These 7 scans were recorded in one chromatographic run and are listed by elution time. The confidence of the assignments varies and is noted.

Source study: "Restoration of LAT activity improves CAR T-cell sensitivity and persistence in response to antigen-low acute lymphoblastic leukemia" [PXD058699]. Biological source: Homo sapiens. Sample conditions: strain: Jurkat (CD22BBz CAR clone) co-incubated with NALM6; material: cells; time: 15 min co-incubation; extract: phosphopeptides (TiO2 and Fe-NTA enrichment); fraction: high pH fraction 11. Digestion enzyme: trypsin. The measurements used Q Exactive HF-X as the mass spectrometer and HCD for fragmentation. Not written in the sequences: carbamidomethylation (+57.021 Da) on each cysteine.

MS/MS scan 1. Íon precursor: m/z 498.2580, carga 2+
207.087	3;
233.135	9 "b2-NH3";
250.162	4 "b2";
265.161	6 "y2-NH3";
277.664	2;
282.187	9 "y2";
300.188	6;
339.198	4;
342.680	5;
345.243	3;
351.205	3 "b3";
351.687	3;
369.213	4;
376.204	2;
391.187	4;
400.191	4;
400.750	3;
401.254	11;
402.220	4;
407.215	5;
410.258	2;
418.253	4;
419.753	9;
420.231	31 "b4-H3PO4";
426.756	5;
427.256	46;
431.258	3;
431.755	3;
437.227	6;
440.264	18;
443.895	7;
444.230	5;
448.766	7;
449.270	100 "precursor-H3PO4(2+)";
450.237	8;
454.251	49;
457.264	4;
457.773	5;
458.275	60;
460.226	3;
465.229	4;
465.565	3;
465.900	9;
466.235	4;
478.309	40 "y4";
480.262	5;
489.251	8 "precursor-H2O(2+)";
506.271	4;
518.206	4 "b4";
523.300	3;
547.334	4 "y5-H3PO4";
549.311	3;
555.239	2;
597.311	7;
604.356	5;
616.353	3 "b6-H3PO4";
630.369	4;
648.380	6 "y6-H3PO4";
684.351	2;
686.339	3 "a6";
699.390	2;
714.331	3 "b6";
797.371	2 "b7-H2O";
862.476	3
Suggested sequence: SR(+6.02)TS(+79.97)PVTR(+6.02), high
Elemental formula: C24[13C]12H67N14O16P
Calculated monoisotopic mass: 994.5000 Da
Bond coverage: 4 of 7
Protein: Serine/arginine repetitive matrix protein 2 (SRRM2, Q9UQ35)
Species: Homo sapiens
Order not shown by the fragments: S1-R2, P5-V6, T7-R8

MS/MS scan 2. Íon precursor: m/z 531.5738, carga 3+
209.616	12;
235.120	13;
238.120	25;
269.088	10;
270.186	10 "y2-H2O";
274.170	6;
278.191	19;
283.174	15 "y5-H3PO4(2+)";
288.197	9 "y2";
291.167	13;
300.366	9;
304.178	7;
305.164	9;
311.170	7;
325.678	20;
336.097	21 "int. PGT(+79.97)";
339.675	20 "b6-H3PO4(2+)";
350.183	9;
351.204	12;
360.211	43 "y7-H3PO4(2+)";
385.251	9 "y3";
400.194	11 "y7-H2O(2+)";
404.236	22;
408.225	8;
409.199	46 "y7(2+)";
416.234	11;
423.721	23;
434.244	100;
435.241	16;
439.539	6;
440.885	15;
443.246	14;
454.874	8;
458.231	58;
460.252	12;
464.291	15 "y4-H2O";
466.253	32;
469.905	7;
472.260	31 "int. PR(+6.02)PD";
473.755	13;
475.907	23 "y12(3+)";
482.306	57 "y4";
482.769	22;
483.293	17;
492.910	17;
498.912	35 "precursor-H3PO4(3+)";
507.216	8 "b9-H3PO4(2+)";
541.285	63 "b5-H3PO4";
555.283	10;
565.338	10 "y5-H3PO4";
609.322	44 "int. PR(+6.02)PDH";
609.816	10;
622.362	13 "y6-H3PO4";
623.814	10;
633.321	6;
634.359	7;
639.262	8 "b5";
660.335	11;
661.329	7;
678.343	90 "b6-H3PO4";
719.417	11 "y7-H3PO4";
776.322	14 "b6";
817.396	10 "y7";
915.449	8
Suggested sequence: S(+79.97)PR(+6.02)PDHPGT(+79.97)PPHK(+4.03), high
Elemental formula: C56[13C]6H93[2H]4N21O24P2
Calculated monoisotopic mass: 1591.6943 Da
Bond coverage: 6 of 12
Protein: Wee1-like protein kinase (WEE1, P30291)
Position in protein: 165-177
Species: Homo sapiens
Order not shown by the fragments: P2-D5, P7-T9, H12-K13

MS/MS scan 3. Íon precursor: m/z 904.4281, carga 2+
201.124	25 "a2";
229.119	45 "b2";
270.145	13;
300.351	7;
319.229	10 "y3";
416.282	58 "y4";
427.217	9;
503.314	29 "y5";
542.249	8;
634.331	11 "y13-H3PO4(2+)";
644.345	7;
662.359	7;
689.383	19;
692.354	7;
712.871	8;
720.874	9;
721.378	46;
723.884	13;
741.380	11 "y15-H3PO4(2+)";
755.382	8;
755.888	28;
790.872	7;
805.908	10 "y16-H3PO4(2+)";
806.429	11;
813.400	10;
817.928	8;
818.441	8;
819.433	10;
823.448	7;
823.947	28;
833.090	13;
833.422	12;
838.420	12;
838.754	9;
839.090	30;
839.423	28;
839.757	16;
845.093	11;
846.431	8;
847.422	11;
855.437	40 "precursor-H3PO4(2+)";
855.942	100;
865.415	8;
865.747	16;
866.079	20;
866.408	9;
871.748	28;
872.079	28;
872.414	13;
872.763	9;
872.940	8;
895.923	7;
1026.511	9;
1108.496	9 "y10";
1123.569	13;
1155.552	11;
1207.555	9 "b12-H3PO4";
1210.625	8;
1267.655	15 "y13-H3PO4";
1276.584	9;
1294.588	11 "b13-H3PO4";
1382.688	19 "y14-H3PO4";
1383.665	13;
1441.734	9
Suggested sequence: VEVDGSLSDS(+79.97)HVSPPAK(+4.03), low or VEVDGSLS(+79.97)DSHVSPPAK(+4.03), very low or VEVDGS(+79.97)LSDSHVSPPAK(+4.03), very low
Too few site-determining ions to place the modification firmly.
Protein: ATPase family AAA domain-containing protein 2B (ATAD2B, Q9ULI0)
Position in protein: 74-90
Species: Homo sapiens

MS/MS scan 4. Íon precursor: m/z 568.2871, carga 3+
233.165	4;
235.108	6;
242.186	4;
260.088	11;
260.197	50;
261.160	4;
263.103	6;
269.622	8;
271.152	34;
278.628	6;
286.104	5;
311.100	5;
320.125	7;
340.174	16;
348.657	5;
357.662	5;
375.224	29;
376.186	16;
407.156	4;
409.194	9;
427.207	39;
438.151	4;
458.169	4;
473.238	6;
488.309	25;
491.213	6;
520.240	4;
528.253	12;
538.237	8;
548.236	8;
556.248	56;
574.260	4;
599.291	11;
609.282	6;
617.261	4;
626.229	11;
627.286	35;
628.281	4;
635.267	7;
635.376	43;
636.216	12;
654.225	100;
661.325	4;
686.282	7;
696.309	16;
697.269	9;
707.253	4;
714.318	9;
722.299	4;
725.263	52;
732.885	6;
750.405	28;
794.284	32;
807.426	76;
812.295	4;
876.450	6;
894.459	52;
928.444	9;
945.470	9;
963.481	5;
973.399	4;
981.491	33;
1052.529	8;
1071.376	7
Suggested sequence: APS(+79.97)IDGK(+4.03)EELDLAEK(+4.03), low

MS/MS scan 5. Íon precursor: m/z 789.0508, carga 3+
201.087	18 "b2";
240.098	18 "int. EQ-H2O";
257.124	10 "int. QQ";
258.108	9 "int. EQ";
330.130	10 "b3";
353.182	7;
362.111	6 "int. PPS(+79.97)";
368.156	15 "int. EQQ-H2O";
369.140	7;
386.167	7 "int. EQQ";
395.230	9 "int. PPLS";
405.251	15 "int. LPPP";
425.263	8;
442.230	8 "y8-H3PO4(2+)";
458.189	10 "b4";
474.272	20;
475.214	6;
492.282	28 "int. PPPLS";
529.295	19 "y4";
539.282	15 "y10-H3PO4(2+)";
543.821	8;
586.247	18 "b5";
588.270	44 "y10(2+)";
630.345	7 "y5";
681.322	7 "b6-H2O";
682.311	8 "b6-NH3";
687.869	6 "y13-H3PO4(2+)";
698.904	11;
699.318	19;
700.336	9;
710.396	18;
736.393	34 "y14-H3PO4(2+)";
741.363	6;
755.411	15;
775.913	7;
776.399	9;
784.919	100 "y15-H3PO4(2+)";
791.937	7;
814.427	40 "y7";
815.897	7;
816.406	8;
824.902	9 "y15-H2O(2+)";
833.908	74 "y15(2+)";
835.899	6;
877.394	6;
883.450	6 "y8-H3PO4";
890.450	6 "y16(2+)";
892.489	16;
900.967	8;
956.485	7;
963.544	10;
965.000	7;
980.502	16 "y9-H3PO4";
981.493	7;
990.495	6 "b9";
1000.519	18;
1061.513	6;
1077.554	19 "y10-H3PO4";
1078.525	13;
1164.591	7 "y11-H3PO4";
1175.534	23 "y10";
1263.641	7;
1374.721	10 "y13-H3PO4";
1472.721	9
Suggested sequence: AEEQQLPPPLSPPS(+79.97)PSTPNHR(+6.02), high
Elemental formula: C93[13C]6H156N29O36P
Calculated monoisotopic mass: 2364.1207 Da
Bond coverage: 10 of 20
Protein: Myosin phosphatase Rho-interacting protein (MPRIP, Q6WCQ1)
Position in protein: 279-299
Species: Homo sapiens
Order not shown by the fragments: A1-E2, L10-S11, P12-S14, P15-S16, P18-R21

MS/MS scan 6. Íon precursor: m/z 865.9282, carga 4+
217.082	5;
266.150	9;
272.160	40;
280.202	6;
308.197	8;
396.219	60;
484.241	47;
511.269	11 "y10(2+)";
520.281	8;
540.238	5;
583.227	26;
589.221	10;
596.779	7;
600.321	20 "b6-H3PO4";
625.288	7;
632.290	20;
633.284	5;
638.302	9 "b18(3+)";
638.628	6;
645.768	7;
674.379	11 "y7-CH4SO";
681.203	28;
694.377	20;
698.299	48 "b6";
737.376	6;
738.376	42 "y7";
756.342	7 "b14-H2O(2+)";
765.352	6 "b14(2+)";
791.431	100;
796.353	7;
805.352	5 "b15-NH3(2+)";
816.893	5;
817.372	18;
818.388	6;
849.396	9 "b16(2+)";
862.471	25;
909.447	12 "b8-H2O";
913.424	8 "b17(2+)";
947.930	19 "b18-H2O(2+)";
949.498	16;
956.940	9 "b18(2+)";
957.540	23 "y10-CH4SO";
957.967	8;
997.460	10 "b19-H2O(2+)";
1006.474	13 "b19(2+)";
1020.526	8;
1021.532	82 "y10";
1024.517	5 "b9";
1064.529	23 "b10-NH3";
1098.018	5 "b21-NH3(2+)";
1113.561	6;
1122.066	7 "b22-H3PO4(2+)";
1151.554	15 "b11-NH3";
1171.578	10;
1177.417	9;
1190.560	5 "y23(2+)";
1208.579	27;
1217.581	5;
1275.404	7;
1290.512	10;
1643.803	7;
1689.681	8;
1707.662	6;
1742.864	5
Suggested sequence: R(+6.02)VS(+79.97)GPDPK(+4.03)PGSNCSPAQSVLSEVPSVPTNGM(+15.99)AK(+4.03), fairly high
Elemental formula: C134[13C]6H225[2H]8N42O53PS2
Calculated monoisotopic mass: 3459.6711 Da
Bond coverage: 10 of 32
Protein: Ubiquitin-like modifier-activating enzyme 1 (UBA1, P22314)
Position in protein: 11-43
Species: Homo sapiens
Order not shown by the fragments: R1-D6, P7-P9, S11-S14, P15-A16, L20-V23, P24-V26, P27-K33

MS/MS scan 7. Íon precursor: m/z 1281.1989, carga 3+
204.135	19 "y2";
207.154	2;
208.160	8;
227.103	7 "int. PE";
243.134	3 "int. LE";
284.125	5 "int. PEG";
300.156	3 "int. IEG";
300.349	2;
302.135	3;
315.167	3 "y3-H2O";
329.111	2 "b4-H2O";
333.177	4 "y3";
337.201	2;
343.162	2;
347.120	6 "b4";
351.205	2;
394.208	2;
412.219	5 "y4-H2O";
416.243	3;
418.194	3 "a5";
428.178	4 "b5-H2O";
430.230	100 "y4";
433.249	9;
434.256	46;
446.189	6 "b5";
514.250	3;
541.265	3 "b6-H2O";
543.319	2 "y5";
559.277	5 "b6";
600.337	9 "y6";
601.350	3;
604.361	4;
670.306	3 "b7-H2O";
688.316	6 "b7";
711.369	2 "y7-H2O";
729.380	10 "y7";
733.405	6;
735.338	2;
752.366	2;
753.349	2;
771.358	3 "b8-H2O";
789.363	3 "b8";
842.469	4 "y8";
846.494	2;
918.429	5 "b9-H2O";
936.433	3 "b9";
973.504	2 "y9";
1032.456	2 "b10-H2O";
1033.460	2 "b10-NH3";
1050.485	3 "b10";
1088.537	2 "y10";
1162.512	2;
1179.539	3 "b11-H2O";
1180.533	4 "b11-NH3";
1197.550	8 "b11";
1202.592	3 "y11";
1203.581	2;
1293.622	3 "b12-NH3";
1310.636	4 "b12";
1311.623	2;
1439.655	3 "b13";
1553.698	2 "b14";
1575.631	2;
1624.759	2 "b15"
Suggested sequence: SSGDVLETFNFLENADDS(+79.97)DEDEENDMIEGIPEGK via the M+1 peak, fairly high
Elemental formula: C156H235N38O71PS
Calculated monoisotopic mass: 3839.5405 Da
Bond coverage: 22 of 33
Protein: Striatin-3 (STRN3, Q13033)
Position in protein: 240-273
Species: Homo sapiens
Order not shown by the fragments: S1-D4, D16-E23, G33-K34